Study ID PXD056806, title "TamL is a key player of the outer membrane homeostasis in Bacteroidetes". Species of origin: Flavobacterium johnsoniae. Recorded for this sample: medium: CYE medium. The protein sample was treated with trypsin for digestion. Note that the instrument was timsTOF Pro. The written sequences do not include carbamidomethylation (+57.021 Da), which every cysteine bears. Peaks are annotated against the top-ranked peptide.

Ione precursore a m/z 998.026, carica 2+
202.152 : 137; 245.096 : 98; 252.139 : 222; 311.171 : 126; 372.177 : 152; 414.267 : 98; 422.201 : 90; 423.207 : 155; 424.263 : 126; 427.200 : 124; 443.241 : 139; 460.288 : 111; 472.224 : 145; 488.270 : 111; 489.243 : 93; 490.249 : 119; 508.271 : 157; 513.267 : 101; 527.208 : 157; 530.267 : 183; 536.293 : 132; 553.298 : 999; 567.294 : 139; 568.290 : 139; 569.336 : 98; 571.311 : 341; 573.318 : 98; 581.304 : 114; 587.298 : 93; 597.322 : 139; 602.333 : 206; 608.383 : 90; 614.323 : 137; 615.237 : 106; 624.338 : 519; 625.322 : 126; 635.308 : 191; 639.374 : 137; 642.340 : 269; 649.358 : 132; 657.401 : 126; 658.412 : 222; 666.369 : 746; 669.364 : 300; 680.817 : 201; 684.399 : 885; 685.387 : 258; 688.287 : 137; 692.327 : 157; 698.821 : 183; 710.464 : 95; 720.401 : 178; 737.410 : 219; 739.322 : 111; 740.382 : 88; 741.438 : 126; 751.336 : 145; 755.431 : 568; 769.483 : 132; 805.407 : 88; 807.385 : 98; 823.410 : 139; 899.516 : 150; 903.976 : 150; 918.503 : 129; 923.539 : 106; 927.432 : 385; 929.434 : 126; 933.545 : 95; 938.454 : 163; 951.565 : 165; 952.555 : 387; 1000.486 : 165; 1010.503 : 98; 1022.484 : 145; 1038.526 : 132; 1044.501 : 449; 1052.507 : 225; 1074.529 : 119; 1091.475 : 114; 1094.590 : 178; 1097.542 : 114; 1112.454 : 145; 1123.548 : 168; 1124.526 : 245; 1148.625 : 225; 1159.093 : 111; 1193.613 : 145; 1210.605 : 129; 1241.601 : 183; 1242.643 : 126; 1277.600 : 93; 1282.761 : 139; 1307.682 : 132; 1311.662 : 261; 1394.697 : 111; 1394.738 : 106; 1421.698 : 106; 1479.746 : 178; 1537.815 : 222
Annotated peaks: y4 at 489.243; y5 at 602.333; y9 at 1044.501; y12 at 1311.662; y14 at 1537.815; b5 at 571.311; b6 at 684.399; b7 at 755.431; b9 at 951.565; y4-NH3 at 472.224; y8-H2O at 929.434; b5-H2O at 553.298; b9-H2O at 933.545
Peptide: ENITIIAPVPDETIWNAV
Conf.: 0.90
Also possible: none in contention
PTMs: none
Molecular formula: C91H143N21O29
Theoretical neutral mass: 1994.0361 Da
Explained intensity: 25%
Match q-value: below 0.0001
Observed mass: 1994.037 Da